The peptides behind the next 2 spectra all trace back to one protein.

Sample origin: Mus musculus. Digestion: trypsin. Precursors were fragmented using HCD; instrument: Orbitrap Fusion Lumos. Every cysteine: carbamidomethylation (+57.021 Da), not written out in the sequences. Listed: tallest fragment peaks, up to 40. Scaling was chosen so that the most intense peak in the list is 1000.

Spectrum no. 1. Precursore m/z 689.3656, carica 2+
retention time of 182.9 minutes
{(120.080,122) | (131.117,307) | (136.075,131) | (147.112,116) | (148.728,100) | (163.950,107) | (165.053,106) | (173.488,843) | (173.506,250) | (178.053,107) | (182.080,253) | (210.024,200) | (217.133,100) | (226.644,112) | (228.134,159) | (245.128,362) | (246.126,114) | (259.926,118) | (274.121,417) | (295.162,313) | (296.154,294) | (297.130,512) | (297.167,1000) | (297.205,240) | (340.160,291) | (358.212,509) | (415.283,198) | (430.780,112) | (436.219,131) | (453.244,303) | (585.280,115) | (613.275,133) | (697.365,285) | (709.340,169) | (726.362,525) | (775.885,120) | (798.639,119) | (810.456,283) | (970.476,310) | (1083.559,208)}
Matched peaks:
182.080  y(1)
295.162  y(2)
274.121  b(2)
613.275  b(6)
726.362  b(7)
970.476  b(9)
1083.559  b(10)
709.340  b(7)-NH3
246.126  a(2)
585.280  a(6)
340.160  int(PGGQ)
358.212  int(LPF)
453.244  int(PGGQL)
120.080  imm. F
136.075  imm. Y
Sequences that fit: {"LCPGGQLPFLLY": 0.99}

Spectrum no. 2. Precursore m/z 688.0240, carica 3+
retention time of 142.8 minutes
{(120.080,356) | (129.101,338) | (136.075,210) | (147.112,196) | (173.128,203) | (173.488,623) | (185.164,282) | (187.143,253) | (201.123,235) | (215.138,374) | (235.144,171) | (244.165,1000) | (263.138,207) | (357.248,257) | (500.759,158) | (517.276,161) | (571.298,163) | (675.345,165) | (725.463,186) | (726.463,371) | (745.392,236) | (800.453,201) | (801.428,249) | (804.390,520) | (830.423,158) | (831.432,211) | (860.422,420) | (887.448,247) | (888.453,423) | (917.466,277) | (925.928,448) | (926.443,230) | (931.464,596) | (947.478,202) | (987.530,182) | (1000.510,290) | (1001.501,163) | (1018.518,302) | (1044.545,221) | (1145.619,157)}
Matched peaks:
147.112  y(1)
244.165  y(2)
357.248  y(3)
745.392  y(6)
860.422  y(7)
931.464  y(8)
1044.545  y(9)
675.345  b(6)
804.390  b(7)
917.466  b(8)
1018.518  b(9)
129.101  y(1)-H2O
1000.510  b(9)-H2O
1001.501  b(9)-NH3
500.759  b(9)-H2O^2
187.143  int(LT-CO)
215.138  int(LT)
120.080  imm. F
Sequences that fit: {"KFLDGNELTLADCN[Deamidated]LLPK": 0.95}

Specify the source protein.
Chloride intracellular channel protein 1 (Clic1, Q9Z1Q5).

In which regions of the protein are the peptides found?
LCPGGQLPFLLY (58-69), KFLDGNELTLADCNLLPK (166-183).

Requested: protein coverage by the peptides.
Sequence coverage: 30/241 residues, 12%.